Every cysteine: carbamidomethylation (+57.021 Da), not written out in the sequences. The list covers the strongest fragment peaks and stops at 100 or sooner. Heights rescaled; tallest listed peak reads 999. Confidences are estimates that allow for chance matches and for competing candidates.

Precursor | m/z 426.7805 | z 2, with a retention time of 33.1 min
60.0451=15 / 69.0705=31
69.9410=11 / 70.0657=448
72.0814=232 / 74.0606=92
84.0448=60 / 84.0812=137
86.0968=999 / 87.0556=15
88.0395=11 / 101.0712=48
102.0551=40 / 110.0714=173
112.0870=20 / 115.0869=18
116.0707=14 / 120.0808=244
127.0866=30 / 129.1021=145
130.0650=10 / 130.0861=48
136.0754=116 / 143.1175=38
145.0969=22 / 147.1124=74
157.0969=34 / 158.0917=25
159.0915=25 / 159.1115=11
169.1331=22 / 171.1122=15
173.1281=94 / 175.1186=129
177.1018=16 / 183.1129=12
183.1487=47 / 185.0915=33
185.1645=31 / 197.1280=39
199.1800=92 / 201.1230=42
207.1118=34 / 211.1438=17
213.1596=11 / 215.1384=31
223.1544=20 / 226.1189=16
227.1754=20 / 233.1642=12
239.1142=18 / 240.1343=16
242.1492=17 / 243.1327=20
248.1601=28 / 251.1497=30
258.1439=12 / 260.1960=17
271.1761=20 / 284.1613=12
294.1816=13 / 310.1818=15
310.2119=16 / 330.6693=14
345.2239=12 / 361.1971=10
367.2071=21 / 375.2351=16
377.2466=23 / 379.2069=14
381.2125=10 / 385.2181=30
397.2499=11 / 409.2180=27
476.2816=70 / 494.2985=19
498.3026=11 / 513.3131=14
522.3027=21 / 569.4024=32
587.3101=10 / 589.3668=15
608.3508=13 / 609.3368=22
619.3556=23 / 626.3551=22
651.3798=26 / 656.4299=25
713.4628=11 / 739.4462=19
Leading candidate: VPSPVLIK
Confidence: 98%
Theoretical neutral mass: 851.5480 Da
Intensity explained: 54%
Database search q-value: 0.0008
Protein: RRP12-like protein (RRP12, Q5JTH9)
Species: Homo sapiens
Precursor neutral mass: 851.546 Da
Peak labels:
S immonium	60.0451
P immonium	70.0657
V immonium	72.0814
K-NH3 immonium	84.0812
L/I immonium	86.0968
y1-H2O+	129.1021
y1-NH3+	130.0861
y1+	147.1124
int. PS-CO	157.0969
a2+	169.1331
int. PS	185.0915
int. VL-CO	185.1645
b2+	197.1280
int. LI-CO	199.1800
int. VL	213.1596
int. LI	227.1754
y2+	260.1960
b3+	284.1613
int. PVL	310.2119
y7++	377.2466
b4+	381.2125
int. PSPVL	494.2985
y5+	569.4024
y6+	656.4299

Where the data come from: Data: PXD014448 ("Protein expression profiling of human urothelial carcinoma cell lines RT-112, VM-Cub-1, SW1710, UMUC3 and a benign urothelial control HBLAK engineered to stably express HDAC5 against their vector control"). Organism: Homo sapiens. Sample conditions: strain: UM-UC-3; material: cultured cells; genotype: HDAC5 overexpression (lentiviral); health: urothelial carcinoma; medium: DMEM GlutaMAX with 10% fetal calf serum. Digestion enzyme: trypsin. Instrument: Q Exactive (fragmentation by HCD).